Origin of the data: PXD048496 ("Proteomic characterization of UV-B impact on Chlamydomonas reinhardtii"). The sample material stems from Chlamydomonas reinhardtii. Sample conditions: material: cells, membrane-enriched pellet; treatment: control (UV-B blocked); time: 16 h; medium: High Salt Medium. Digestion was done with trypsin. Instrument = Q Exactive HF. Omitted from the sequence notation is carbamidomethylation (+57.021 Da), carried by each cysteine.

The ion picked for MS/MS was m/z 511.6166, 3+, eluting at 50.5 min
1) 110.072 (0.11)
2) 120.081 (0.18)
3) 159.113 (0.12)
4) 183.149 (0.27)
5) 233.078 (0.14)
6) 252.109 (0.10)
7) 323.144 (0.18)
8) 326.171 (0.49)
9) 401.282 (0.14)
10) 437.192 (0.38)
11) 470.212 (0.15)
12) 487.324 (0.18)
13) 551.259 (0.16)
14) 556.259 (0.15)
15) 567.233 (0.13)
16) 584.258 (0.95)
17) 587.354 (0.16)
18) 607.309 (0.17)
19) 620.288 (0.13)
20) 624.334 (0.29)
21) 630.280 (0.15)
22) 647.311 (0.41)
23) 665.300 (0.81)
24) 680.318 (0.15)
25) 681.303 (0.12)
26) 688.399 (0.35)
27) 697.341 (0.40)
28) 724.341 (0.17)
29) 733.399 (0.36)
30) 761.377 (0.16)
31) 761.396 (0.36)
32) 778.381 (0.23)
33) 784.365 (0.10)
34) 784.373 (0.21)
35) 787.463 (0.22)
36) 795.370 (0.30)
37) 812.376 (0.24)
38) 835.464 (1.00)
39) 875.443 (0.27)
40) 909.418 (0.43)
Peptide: KFDQGAVEDLVALK (0.60)
Observed mass: 1531.828 Da
Annotated peaks:
1) 110.072 (0.11) ?
2) 120.081 (0.18) F immonium
3) 159.113 (0.12) ?
4) 183.149 (0.27) ?
5) 233.078 (0.14) ?
6) 252.109 (0.10) ?
7) 323.144 (0.18) ?
8) 326.171 (0.49) ?
9) 401.282 (0.14) ?
10) 437.192 (0.38) ?
11) 470.212 (0.15) ?
12) 487.324 (0.18) ?
13) 551.259 (0.16) ?
14) 556.259 (0.15) ?
15) 567.233 (0.13) ?
16) 584.258 (0.95) ?
17) 587.354 (0.16) ?
18) 607.309 (0.17) ?
19) 620.288 (0.13) ?
20) 624.334 (0.29) ?
21) 630.280 (0.15) b6-NH3+
22) 647.311 (0.41) b6+
23) 665.300 (0.81) ?
24) 680.318 (0.15) ?
25) 681.303 (0.12) ?
26) 688.399 (0.35) ?
27) 697.341 (0.40) ?
28) 724.341 (0.17) ?
29) 733.399 (0.36) ?
30) 761.377 (0.16) ?
31) 761.396 (0.36) ?
32) 778.381 (0.23) ?
33) 784.365 (0.10) ?
34) 784.373 (0.21) ?
35) 787.463 (0.22) y7+
36) 795.370 (0.30) ?
37) 812.376 (0.24) ?
38) 835.464 (1.00) ?
39) 875.443 (0.27) b8+
40) 909.418 (0.43) ?